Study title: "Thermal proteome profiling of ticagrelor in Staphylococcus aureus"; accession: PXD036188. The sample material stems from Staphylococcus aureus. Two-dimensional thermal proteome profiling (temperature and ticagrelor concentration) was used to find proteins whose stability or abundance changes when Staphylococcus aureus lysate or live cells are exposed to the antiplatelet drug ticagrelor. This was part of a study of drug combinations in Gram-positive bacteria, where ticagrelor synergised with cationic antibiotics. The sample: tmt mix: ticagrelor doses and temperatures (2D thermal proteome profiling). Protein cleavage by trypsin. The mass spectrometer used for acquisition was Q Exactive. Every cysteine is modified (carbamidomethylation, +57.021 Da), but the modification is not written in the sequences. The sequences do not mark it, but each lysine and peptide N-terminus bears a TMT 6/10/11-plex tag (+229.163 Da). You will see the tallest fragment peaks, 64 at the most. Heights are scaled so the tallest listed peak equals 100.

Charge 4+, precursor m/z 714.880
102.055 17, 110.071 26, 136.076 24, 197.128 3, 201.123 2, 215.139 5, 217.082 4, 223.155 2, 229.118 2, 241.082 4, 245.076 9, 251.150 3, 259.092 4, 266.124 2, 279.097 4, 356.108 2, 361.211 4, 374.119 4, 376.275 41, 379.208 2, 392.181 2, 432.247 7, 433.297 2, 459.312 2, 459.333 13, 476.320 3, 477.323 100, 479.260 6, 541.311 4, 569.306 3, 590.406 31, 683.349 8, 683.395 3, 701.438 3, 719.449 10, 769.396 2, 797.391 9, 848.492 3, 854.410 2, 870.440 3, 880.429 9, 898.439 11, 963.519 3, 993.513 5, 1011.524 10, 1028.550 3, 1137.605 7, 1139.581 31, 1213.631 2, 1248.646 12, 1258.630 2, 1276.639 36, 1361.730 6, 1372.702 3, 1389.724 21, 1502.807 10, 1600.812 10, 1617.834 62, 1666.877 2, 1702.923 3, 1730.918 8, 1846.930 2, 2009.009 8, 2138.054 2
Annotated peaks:
- 376.275: y1 +K
- 477.323: y2 +T
- 590.406: y3 +I
- 719.449: y4 +E
- 848.492: y5 +E
- 963.519: y6 +D
- 1248.646: y19^2
- 361.211: b1 +M
- 432.247: b2 +A
- 569.306: b3 +H
- 683.349: b4 +N
- 797.391: b5 +N
- 898.439: b6 +T
- 1011.524: b7 +I
- 1139.581: b8 +Q
- 1276.639: b9 +H
- 1389.724: b10 +L
- 1502.807: b11 +L
- 1617.834: b12 +D
- 1730.918: b13 +L
- 2009.009: b15 +YD
- 2138.054: b16 +E
- 459.312: y2-18
- 701.438: y4-18
- 880.429: b6-18
- 993.513: b7-18
- 1258.630: b9-18
- 1372.702: b10-17
- 1600.812: b12-17
- 541.311: a3
- 769.396: a5
- 870.440: a6
- 1361.730: a10
- 1702.923: a13
- 197.128: internal-TI-18
- 201.123: internal-LD-28
- 215.139: internal-TI
- 217.082: internal-DE-28
- 223.155: internal-HL-28
- 229.118: internal-LD
- 241.082: internal-EE-18
- 245.076: internal-DE
- 251.150: internal-HL
- 259.092: internal-EE
- 266.124: internal-QH
- 279.097: internal-YD
- 356.108: internal-DEE-18
- 374.119: internal-DEE
- 379.208: internal-IQH
- 392.181: internal-DLY
- 479.260: internal-HLLD
- 102.055: E immonium
- 110.071: H immonium
- 136.076: Y immonium
Rank 1: MAHNNTIQHLLDLYDEEITK [99%]
Modified residues: only the fixed ones | Cleavages seen: 19 of 19 | Precursor neutral mass: 2855.491 Da | Order taken from the database: none